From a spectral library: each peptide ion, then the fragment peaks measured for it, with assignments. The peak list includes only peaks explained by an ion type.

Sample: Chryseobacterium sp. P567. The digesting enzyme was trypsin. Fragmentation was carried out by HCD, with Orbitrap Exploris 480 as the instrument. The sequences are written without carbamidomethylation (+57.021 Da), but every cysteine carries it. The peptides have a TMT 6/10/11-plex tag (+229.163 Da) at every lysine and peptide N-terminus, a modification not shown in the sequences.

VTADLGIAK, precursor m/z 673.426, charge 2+
• (230.170,1.000) "whole tag"
• (288.118,0.038) "int. TAD"
• (301.243,0.379) "a1"
• (329.238,0.572) "b1"
• (376.275,0.401) "y1"
• (402.292,0.024) "a2"
• (412.278,0.018) "b2-H2O"
• (430.286,0.251) "b2"
• (447.312,0.455) "y2"
• (473.329,0.042) "a3"
• (483.312,0.020) "b3-H2O"
• (501.322,0.116) "b3"
• (560.397,0.121) "y3"
• (616.350,0.959) "b4"
• (617.417,0.416) "y4"
• (664.420,0.187) "precursor-H2O²⁺"
• (701.442,0.033) "a5"
• (729.433,0.217) "b5"
• (730.502,0.617) "y5"
• (786.454,0.421) "b6"
• (827.516,0.016) "y6-H2O"
• (845.526,0.223) "y6"
• (871.544,0.096) "a7"
• (899.538,0.326) "b7"
• (916.564,0.216) "y7"
• (970.574,0.220) "b8"
• (999.604,0.029) "y8-H2O"
• (1017.612,0.598) "y8"
Match probability: 99%

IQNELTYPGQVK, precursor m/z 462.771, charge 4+
• (136.075,0.511) "immonium Y"
• (155.081,0.102) "int. PG"
• (197.128,0.049) "int. LT-H2O"
• (215.139,0.045) "int. LT"
• (226.082,0.068) "int. NE-H2O"
• (230.170,0.276) "whole tag"
• (244.092,0.041) "int. NE"
• (283.140,0.221) "int. PGQ"
• (315.259,0.091) "a1"
• (343.254,0.323) "b1"
• (370.728,0.097) "y5-NH3²⁺"
• (376.275,1.000) "y1"
• (379.242,0.228) "y5²⁺"
• (460.775,0.039) "y6²⁺"
• (471.312,0.337) "b2"
• (475.344,0.457) "y2"
• (557.360,0.056) "a3"
• (568.326,0.030) "b3-NH3"
• (585.355,0.324) "b3"
• (586.370,0.113) "y3-NH3"
• (603.403,0.080) "y3"
• (643.396,0.099) "y4-NH3"
• (660.423,0.207) "y4"
• (686.403,0.069) "a4"
• (697.371,0.063) "b4-NH3"
• (714.397,0.283) "b4"
• (740.450,0.040) "y5-NH3"
• (757.475,0.206) "y5"
• (810.450,0.028) "b5-NH3"
• (827.481,0.058) "b5"
• (910.520,0.074) "b6-H2O"
• (928.528,0.064) "b6"
• (1073.581,0.043) "b7-H2O"
Match probability: 99%

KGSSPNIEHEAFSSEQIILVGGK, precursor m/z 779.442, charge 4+
• (110.071,0.143) "immonium H"
• (120.081,0.123) "immonium F"
• (199.181,0.055) "int. II-CO"
• (227.176,0.041) "int. II"
• (230.170,0.161) "whole tag"
• (376.276,0.154) "y1"
• (433.298,0.249) "y2"
• (470.271,0.075) "b9³⁺"
• (490.319,1.000) "y3"
• (513.284,0.184) "b10³⁺"
• (536.964,0.294) "b11³⁺"
• (571.852,0.065) "b7²⁺"
• (585.987,0.161) "b12³⁺"
• (589.387,0.604) "y4"
• (614.997,0.105) "b13³⁺"
• (636.372,0.182) "b8²⁺"
• (644.008,0.050) "b14³⁺"
• (687.022,0.234) "b15³⁺"
• (702.472,0.433) "y5"
• (704.902,0.125) "b9²⁺"
• (729.708,0.750) "b16³⁺"
• (767.404,0.122) "b17³⁺"
• (769.423,0.213) "b10²⁺"
• (804.941,0.162) "b11²⁺"
• (815.555,0.188) "y6"
• (878.480,0.115) "b12²⁺"
• (912.986,0.074) "b13-H2O²⁺"
• (921.994,0.053) "b13²⁺"
• (1021.023,0.059) "b15-H2O²⁺"
• (1030.029,0.155) "b15²⁺"
• (1085.555,0.050) "b16-NH3²⁺"
• (1094.058,0.373) "b16²⁺"
• (1150.600,0.101) "b17²⁺"
• (1271.735,0.054) "b8"
Match probability: 99%